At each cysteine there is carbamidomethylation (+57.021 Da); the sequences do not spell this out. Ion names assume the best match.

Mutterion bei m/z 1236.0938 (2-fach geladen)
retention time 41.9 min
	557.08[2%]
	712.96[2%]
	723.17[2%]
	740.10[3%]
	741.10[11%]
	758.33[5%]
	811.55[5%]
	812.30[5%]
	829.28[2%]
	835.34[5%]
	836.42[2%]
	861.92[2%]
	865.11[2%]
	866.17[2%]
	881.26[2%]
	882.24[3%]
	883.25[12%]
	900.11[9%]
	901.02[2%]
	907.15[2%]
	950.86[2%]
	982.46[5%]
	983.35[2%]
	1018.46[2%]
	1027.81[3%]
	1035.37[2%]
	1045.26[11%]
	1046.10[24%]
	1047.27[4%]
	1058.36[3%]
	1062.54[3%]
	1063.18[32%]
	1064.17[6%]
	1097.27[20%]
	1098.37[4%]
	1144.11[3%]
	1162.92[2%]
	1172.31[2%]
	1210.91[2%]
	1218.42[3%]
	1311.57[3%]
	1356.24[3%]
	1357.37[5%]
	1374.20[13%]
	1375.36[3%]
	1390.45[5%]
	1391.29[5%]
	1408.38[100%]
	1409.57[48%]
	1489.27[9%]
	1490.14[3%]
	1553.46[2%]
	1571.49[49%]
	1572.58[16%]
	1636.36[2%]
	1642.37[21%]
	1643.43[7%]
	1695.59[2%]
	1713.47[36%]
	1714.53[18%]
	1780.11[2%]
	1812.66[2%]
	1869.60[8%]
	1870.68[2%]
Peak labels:
835.34: y8+
1097.27: y10+ +DF
1408.38: y13+ +PTI
1571.49: y14+ +Y
1642.37: y15+ +A
1713.47: y16+ +A
1812.66: y17+ +V
1869.60: y18+ +G
829.28: b9+
900.11: b10+ +A
1063.18: b11+ +Y
1374.20: b14+ +PTI
1489.27: b15+ +D
1636.36: b16+ +F
1390.45: y13-H2O+
1391.29: y13-NH3+
1553.46: y14-H2O+
1695.59: y16-H2O+
740.10: b8-H2O+
741.10: b8-NH3+
882.24: b10-H2O+
883.25: b10-NH3+
1045.26: b11-H2O+
1046.10: b11-NH3+
1356.24: b14-H2O+
1357.37: b14-NH3+
1035.37: a11+
836.42: y8+ M+1
901.02: b10+ M+1
1047.27: b11-NH3+ M+1
1064.17: b11+ M+1
1098.37: y10+ M+1
1375.36: b14+ M+1
1409.57: y13+ M+1
1490.14: b15+ M+1
1572.58: y14+ M+1
1643.43: y15+ M+1
1714.53: y16+ M+1
1870.68: y18+ M+1
Rank 1: ALGDNMGVAAYPTIDFGSGEVQMK [0.99]
Mods: none; Chemical formula: C107H167N27O36S2; Theoretical neutral mass: 2470.1508 Da; Error: +9.0 ppm; Explained intensity: 89%; Bonds covered: 9 of 23; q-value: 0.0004; Protein: Carbohydrate ABC transporter substrate-binding protein (CUT1 family) (C8U37_104100, A0A2T5INT0); Location: 273-296; Precursor neutral mass: 2470.173 Da

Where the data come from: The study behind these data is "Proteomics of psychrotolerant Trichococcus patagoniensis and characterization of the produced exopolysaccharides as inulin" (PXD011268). Sample: Trichococcus patagoniensis. The protein sample was treated with trypsin for digestion. Spectra were acquired by CID fragmentation; the instrument was LTQ Orbitrap. Fragment m/z values are accurate only to about 0.5.